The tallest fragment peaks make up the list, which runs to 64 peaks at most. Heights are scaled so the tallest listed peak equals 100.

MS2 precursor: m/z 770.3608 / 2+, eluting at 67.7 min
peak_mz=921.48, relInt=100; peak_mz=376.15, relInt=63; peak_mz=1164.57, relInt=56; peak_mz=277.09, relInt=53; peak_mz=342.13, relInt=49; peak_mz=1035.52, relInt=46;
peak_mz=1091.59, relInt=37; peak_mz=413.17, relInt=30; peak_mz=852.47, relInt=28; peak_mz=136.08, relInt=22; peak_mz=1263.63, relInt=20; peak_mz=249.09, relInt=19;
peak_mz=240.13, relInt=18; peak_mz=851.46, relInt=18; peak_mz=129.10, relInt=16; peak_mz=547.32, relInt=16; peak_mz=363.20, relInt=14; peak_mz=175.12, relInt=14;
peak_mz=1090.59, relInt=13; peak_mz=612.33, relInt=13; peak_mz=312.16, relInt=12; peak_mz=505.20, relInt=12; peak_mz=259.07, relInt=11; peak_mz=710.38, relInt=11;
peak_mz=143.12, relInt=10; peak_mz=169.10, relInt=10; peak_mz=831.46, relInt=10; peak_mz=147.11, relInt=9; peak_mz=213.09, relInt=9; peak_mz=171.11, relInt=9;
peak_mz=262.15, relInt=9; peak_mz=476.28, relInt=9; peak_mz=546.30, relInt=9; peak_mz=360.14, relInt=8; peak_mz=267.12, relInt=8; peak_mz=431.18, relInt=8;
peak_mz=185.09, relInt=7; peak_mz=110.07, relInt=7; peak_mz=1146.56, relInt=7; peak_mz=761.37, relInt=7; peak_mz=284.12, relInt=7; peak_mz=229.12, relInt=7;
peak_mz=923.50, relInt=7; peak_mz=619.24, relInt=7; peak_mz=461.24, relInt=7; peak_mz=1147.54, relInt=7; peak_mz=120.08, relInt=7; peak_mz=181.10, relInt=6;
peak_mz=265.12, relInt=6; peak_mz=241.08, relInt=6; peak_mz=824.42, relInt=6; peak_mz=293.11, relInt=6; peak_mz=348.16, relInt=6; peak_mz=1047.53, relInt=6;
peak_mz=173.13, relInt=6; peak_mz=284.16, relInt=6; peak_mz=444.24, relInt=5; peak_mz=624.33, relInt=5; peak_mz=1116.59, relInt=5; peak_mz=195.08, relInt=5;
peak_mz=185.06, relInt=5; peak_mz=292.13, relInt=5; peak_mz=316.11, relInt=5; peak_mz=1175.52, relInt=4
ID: M(ox)EVENPNYALTSR, probability 0.99
Modified residues: oxidation on M1; Formula: C64H102N18O24S; Matched intensity: 56%; Bond coverage: 11 of 12; Observed mass: 1538.707 Da; Stretches of unproven order: M1-E2
Assigned peaks:
y8 921.48
b3 376.15
y10 1164.57
b2 277.09
y9 1035.52
Y immonium 136.08
y11 1263.63
a2 249.09
y5 547.32
y3 363.20
y1 175.12
b3-CH4SO 312.16
b4 505.20
b2-H2O 259.07
y6 710.38
b2-CH4SO 213.09
y2 262.15
y4 476.28
y10-H2O 1146.56
int(EV) 229.12
b5 619.24
y8 2+ 461.24
y10-NH3 1147.54
y7 824.42
a3 348.16

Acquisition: Species in the dataset: Homo sapiens and Mus musculus. Digestion was done with trypsin. MS instrument: Q Exactive.